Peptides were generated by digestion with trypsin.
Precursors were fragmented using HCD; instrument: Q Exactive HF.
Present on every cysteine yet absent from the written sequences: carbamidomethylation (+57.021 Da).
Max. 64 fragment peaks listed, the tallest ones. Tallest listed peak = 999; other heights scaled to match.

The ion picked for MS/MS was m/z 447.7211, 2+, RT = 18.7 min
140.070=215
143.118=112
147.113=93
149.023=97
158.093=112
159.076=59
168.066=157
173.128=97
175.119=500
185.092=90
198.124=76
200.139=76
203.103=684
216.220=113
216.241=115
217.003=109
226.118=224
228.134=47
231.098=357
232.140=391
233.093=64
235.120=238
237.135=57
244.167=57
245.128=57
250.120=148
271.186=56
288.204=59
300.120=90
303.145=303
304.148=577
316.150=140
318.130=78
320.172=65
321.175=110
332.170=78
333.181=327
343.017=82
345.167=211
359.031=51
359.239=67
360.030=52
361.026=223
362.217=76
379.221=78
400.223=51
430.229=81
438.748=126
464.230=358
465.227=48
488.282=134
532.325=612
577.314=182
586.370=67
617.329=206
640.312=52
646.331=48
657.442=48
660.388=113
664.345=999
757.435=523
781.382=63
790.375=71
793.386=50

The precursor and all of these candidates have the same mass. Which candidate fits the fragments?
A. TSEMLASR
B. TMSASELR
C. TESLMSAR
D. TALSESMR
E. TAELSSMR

The peptide is TESLMSAR (C). b and y ions matched: 4 for A, 4 for B, 7 for C, 2 for D and 2 for E.

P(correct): 99%
Annotated peaks: 158.093 y1-NH3, 175.119 y1, 203.103 a2, 231.098 b2, 300.120 b3-H2O, 318.130 b3, 464.230 y4, 577.314 y5, 646.331 y6-H2O, 664.345 y6, 793.386 y7